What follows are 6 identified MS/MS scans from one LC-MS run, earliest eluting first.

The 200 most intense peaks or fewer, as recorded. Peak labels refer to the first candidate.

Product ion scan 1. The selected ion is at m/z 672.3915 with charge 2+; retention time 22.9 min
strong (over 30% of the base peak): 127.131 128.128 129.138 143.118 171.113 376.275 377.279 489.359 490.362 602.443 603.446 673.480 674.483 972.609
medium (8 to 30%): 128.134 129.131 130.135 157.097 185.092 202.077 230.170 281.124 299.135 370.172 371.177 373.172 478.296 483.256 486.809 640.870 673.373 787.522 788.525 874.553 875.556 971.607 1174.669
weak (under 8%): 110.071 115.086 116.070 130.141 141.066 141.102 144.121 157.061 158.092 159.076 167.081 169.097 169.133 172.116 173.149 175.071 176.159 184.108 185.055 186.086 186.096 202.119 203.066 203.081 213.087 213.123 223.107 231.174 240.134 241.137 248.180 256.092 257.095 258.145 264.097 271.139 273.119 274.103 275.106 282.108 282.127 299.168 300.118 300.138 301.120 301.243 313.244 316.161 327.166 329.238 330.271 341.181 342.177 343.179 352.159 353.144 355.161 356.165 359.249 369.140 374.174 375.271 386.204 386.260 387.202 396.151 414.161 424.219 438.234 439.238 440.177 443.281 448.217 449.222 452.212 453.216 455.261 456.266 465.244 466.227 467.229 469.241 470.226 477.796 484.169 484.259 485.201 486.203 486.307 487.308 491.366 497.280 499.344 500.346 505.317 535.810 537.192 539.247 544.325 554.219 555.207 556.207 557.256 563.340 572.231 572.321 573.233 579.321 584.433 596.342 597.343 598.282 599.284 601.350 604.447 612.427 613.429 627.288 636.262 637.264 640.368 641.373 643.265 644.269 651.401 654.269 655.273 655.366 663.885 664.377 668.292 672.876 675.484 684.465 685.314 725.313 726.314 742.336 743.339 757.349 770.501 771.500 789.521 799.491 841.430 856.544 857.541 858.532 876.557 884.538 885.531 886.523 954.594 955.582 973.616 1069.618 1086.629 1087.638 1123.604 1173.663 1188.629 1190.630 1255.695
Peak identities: 127.131: tag reporter, 128.128: tag reporter, 128.134: tag reporter, 129.131: tag reporter, 129.138: tag reporter, 130.135: tag reporter, 130.141: tag reporter, 141.066: int AS-18, 143.118: a2, 144.121: a2 iso1, 157.097: int PS-28, 158.092: int NA-28, 159.076: int AS, 167.081: int PS-18, 171.113: b2, 172.116: b2 iso1, 175.071: int SD-28, 185.055: int SD-18, 185.092: int PS, 186.086: int NA, 186.096: int PS iso1, 203.066: int SD, 213.087: int DP, 230.170: whole tag, 231.174: whole tag iso1, 240.134: b3-18, 241.137: b3-18 iso1, 256.092: int ASD-18, 257.095: int ASD-18 iso1, 258.145: b3, 273.119: int SNA, 274.103: int ASD, 275.106: int ASD iso1, 281.124: int PSN-18, 282.108: int SDP-18, 282.127: int PSN-18 iso1, 299.135: int PSN, 299.168: int NAL, 300.118: int SDP, 300.138: int PSN iso1, 301.120: int SDP iso1, 355.161: b4-18, 356.165: b4-18 iso1, 359.249: y1-17, 370.172: int PSNA, 371.177: int PSNA iso1, 373.172: b4, 374.174: b4 iso1, 376.275: y1, 377.279: y1 iso1, 386.204: int SNAL, 414.161: int DPSN, 452.212: b5-18, 470.226: b5, 477.796: y7-17(2+), 483.256: int PSNAL, 484.259: int PSNAL iso1, 486.307: y7(2+), 489.359: y2, 490.362: y2 iso1, 491.366: y2 iso2, 539.247: b6-18, 557.256: b6, 584.433: y3-18, 596.342: int PSNALI, 602.443: y3, 603.446: y3 iso1, 604.447: y3 iso2, 654.269: b7-17, 725.313: b8-17, 726.314: b8-17 iso1, 742.336: b8, 770.501: y5-17, 787.522: y5, 856.544: y6-18, 874.553: y6, 971.607: y7, 1086.629: y8, 1173.663: y9
Matches:
1. VASDPSNALIK[+229.1629]	high
Bonds covered: 8 of 10
Observed mass: 1342.768 Da

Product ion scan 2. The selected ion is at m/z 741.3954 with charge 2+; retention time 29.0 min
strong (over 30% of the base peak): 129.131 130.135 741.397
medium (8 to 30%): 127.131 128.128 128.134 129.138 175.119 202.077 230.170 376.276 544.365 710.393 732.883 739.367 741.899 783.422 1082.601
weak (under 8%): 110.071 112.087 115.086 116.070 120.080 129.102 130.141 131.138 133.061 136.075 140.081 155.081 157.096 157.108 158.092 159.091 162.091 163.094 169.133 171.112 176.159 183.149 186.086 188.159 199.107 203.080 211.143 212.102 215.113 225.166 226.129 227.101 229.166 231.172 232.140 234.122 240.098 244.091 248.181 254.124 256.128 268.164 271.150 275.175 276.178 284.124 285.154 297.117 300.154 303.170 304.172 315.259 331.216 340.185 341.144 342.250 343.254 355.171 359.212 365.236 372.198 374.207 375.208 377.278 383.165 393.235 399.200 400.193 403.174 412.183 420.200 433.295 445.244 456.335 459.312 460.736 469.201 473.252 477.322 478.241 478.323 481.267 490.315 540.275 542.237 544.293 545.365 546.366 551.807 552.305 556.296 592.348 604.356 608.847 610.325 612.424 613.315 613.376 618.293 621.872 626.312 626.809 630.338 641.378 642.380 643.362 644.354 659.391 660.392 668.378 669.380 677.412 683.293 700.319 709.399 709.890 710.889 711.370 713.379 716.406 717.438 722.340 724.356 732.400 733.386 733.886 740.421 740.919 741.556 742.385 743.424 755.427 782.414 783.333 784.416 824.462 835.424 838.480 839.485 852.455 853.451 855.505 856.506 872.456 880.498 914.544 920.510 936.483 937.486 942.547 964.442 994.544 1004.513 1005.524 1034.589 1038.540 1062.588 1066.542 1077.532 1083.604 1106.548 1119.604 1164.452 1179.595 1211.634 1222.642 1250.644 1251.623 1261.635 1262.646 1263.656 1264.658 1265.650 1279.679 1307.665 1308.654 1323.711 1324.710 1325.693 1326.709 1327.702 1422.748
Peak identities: 112.087: R-17 immonium, 127.131: tag reporter, 128.128: tag reporter, 128.134: tag reporter, 129.131: tag reporter, 129.138: tag reporter, 130.135: tag reporter, 130.141: tag reporter, 131.138: tag reporter, 157.108: y1-18, 158.092: y1-17, 175.119: y1, 215.113: y2-17, 232.140: y2, 254.124: b2-17, 268.164: int PIG, 271.150: b2, 340.185: int EPI, 341.144: int NEP, 372.198: a3, 383.165: b3-17, 400.193: b3, 403.174: y4-17, 420.200: y4, 551.807: b10-17(2+), 552.305: b10-17(2+) iso1, 610.325: b5, 613.315: y6-17, 630.338: y6, 722.340: b6-17, 732.400: precursor-18(2+), 732.883: precursor-17(2+), 733.386: precursor-17(2+) iso1, 733.886: precursor-17(2+) iso2, 739.367: b6, 741.397: precursor(2+), 741.899: precursor(2+) iso1, 743.424: y7, 824.462: a7, 835.424: b7-17, 852.455: b7, 853.451: b7 iso1, 872.456: y8, 1062.588: b9, 1082.601: y10, 1083.604: y10 iso1, 1119.604: b10, 1211.634: y11, 1250.644: b11, 1279.679: a12, 1307.665: b12, 1325.693: y12
Matches:
1. RNEPIEIPIGMGR	high
Bonds covered: 10 of 12
Observed mass: 1480.776 Da

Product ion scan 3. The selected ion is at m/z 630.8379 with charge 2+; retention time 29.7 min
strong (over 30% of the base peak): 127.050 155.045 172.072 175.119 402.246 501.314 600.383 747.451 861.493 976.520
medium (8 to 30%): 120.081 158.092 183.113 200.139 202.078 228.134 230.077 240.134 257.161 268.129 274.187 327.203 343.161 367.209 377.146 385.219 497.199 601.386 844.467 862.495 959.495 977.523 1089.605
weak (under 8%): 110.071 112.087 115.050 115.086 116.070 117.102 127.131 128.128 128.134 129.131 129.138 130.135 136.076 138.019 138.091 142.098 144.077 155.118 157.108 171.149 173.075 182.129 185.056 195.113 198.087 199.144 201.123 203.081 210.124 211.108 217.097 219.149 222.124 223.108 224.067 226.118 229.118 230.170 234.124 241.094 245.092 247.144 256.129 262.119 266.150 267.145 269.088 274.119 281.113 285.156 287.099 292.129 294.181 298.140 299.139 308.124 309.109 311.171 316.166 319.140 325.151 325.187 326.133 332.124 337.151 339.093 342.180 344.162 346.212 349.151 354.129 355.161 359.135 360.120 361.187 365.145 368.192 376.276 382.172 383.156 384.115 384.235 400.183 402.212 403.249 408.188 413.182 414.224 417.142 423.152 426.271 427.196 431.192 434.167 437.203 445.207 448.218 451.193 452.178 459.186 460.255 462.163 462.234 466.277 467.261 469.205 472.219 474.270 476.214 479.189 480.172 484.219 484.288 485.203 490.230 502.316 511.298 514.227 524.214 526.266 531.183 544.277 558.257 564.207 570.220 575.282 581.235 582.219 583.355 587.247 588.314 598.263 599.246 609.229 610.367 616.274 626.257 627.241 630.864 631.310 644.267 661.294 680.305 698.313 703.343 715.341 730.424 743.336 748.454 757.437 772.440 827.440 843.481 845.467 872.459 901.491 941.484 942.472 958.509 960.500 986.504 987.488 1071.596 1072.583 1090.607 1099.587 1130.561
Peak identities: 112.087: R-17 immonium, 120.081: F immonium, 127.131: tag reporter, 128.128: tag reporter, 128.134: tag reporter, 129.131: tag reporter, 129.138: tag reporter, 130.135: tag reporter, 144.077: a2, 155.045: b2-17, 157.108: y1-18, 158.092: y1-17, 171.149: int VV-28, 172.072: b2, 173.075: b2 iso1, 175.119: y1, 199.144: int VV, 200.139: int NL-28, 201.123: int LD-28, 219.149: int FV-28, 228.134: int NL, 229.118: int LD, 230.077: int DN, 234.124: int NF-28, 247.144: int FV, 257.161: a3, 262.119: int NF, 267.145: b3-18, 268.129: b3-17, 274.187: y2, 285.156: b3, 327.203: int VVQ, 343.161: int NLD, 344.162: int NLD iso1, 346.212: int FVV, 361.187: int NFV, 377.146: int DNF, 382.172: b4-18, 383.156: b4-17, 384.235: y3-18, 385.219: y3-17, 400.183: b4, 402.246: y3, 403.249: y3 iso1, 426.271: int VVQV, 460.255: int NFVV, 474.270: int FVVQ, 476.214: int DNFV, 484.288: y4-17, 490.230: int LDNF, 497.199: b5-17, 501.314: y4, 502.316: y4 iso1, 514.227: b5, 583.355: y5-17, 600.383: y5, 601.386: y5 iso1, 644.267: b6-17, 661.294: b6, 730.424: y6-17, 743.336: b7-17, 747.451: y6, 748.454: y6 iso1, 844.467: y7-17, 845.467: y7-17 iso1, 861.493: y7, 862.495: y7 iso1, 958.509: y8-18, 959.495: y8-17, 960.500: y8-17 iso1, 976.520: y8, 977.523: y8 iso1, 987.488: b9, 1071.596: y9-18, 1072.583: y9-17, 1089.605: y9, 1090.607: y9 iso1
Matches:
1. GNLDNFVVQVR	high
Bonds covered: 9 of 10
Observed mass: 1259.661 Da

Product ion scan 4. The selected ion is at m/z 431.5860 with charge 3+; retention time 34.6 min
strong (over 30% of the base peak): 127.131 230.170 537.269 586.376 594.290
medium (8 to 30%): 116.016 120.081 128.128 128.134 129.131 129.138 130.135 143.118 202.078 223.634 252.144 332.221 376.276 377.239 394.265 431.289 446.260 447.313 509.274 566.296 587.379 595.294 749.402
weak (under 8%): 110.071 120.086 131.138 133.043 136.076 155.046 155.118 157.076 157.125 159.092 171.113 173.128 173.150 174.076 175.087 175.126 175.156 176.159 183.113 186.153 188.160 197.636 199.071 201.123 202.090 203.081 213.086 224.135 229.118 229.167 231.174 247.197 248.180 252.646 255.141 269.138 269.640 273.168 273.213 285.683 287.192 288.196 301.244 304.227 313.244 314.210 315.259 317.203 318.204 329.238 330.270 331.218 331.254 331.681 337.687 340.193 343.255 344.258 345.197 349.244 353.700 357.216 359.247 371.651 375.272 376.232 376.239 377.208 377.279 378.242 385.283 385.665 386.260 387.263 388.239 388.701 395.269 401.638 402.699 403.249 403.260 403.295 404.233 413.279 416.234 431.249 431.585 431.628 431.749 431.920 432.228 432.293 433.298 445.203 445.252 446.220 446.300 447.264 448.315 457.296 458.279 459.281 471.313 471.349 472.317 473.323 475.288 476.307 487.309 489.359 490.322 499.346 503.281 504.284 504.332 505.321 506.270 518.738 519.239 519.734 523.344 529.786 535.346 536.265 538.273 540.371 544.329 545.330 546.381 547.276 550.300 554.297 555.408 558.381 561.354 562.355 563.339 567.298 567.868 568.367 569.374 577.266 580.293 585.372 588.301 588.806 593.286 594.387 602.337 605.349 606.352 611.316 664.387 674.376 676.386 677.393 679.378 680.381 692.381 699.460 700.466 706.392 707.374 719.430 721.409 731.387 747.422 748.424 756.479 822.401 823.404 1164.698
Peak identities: 120.081: F immonium, 127.131: tag reporter, 128.128: tag reporter, 128.134: tag reporter, 129.131: tag reporter, 129.138: tag reporter, 130.135: tag reporter, 131.138: tag reporter, 133.043: C(cam) immonium, 143.118: int GI-28, 171.113: int GI, 230.170: whole tag, 231.174: whole tag iso1, 349.244: a1, 359.247: y1-17, 376.276: y1, 377.239: b1, 377.279: y1 iso1, 378.242: b1 iso1, 431.585: precursor(3+), 431.920: precursor(3+) iso1, 471.349: y2-18, 489.359: y2, 509.274: a2, 537.269: b2, 538.273: b2 iso1, 566.296: a3, 567.298: a3 iso1, 568.367: y3-18, 569.374: y3-18 iso1, 586.376: y3, 587.379: y3 iso1, 594.290: b3, 595.294: b3 iso1, 679.378: a4, 680.381: a4 iso1, 699.460: y4, 700.466: y4 iso1, 707.374: b4, 756.479: y5
Matches:
1. [+229.1629]-FC[+57.0215]GID[-18.0106]LK[+229.1629]	fairly high
Bonds covered: 6 of 6
Observed mass: 1291.736 Da

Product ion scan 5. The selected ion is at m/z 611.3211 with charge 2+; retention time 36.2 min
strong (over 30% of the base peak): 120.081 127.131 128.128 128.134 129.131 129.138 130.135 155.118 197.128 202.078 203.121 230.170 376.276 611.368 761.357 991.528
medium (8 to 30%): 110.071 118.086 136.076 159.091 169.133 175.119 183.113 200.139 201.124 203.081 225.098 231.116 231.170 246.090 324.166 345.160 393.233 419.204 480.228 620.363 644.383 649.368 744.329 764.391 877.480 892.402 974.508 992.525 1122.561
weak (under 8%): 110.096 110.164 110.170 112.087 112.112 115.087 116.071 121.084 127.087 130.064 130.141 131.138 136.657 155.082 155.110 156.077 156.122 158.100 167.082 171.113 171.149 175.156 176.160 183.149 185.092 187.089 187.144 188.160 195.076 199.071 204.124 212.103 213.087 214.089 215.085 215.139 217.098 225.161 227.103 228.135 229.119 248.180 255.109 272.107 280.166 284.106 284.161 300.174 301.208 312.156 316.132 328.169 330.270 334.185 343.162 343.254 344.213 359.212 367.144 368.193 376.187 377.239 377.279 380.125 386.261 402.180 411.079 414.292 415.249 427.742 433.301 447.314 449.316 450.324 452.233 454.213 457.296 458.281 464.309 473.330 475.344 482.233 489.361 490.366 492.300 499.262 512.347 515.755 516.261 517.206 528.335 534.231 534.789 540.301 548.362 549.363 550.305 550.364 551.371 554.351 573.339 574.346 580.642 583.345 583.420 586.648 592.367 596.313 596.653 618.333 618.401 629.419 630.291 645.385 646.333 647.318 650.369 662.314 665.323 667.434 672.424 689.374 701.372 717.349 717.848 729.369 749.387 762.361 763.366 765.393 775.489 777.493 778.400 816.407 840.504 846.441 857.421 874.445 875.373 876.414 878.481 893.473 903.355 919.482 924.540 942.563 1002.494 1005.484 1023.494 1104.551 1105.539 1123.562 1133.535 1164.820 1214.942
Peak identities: 112.087: R-17 immonium, 118.086: y1, 120.081: F immonium, 121.084: F immonium iso1, 127.131: tag reporter, 128.128: tag reporter, 128.134: tag reporter, 129.131: tag reporter, 129.138: tag reporter, 130.135: tag reporter, 130.141: tag reporter, 131.138: tag reporter, 203.121: a2, 204.124: a2 iso1, 231.116: b2, 231.170: y2, 343.162: int NLD, 345.160: b3, 376.187: int FDL, 419.204: int DRF, 499.262: int NLDR, 534.231: int DRFD, 649.368: y5, 650.369: y5 iso1, 701.372: a6, 729.369: b6, 764.391: y6, 765.393: y6 iso1, 877.480: y7, 878.481: y7 iso1, 991.528: y8, 992.525: y8 iso1, 1104.551: b9, 1105.539: y9-17, 1122.561: y9, 1123.562: y9 iso1
Matches:
1. VMNLDRFDLV	high
Bonds covered: 8 of 9
Source protein: Catalase-peroxidase (katG, A0A411DK29)
Protein positions: 750-759
Observed mass: 1220.628 Da

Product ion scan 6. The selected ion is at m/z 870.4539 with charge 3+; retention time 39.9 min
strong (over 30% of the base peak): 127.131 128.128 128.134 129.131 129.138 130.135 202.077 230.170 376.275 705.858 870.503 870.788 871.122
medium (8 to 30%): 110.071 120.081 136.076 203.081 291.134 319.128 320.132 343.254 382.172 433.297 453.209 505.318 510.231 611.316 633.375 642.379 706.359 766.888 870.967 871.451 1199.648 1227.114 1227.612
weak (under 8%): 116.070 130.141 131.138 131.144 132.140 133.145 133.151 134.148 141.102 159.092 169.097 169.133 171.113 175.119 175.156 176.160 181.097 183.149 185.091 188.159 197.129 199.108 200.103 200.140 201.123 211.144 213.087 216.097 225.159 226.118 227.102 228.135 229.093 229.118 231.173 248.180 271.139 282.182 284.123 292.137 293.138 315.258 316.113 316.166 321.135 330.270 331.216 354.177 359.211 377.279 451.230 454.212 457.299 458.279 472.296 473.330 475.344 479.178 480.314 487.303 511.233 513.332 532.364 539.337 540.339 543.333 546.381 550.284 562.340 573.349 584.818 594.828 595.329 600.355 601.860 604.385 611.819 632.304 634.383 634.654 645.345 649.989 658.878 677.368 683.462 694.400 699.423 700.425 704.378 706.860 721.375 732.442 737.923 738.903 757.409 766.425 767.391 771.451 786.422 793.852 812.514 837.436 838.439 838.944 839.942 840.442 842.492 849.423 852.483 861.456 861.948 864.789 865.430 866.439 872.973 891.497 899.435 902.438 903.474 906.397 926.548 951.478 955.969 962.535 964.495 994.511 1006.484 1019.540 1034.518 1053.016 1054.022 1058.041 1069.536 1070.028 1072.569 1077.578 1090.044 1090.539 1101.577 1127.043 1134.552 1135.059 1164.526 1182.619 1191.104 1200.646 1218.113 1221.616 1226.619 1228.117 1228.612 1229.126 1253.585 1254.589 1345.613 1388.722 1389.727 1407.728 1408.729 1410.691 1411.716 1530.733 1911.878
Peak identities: 127.131: tag reporter, 128.128: tag reporter, 128.134: tag reporter, 129.131: tag reporter, 129.138: tag reporter, 130.135: tag reporter, 130.141: tag reporter, 131.138: tag reporter, 131.144: tag reporter, 228.135: int AGV, 230.170: whole tag, 231.173: whole tag iso1, 315.258: a1, 343.254: b1, 376.275: y1, 377.279: y1 iso1, 472.296: b2, 487.303: y2-18, 505.318: y2, 543.333: b3, 600.355: b4, 677.368: y4, 699.423: b5, 700.425: b5 iso1, 705.858: y11(2+), 706.359: y11(2+) iso1, 706.860: y11(2+) iso2, 812.514: b6, 865.430: y6, 866.439: y6 iso1, 899.435: y15(2+), 926.548: b7, 955.969: y16(2+), 964.495: y7, 1069.536: y19(2+), 1077.578: y8, 1182.619: b10-17, 1199.648: b10, 1200.646: b10 iso1
Matches:
1. [+229.1629]-IEAGVINTGDPVDIVGMGDEK[+229.1629] + a sodium ion in place of a proton (+21.982 Da) (site open)	fairly high
Source protein: Elongation factor Tu (tuf, A0A1Z3W546)
Protein positions: 240-260
Observed mass: 2608.340 Da

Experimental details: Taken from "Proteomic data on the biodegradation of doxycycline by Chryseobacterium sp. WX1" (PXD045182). Species: Chryseobacterium sp. P567. The sample: strain: WX1; material: cells; time: 24 h; medium: doxycycline degradation medium. For digestion, trypsin was used. Instrument used: Orbitrap Exploris 480. Fragmentation used: HCD.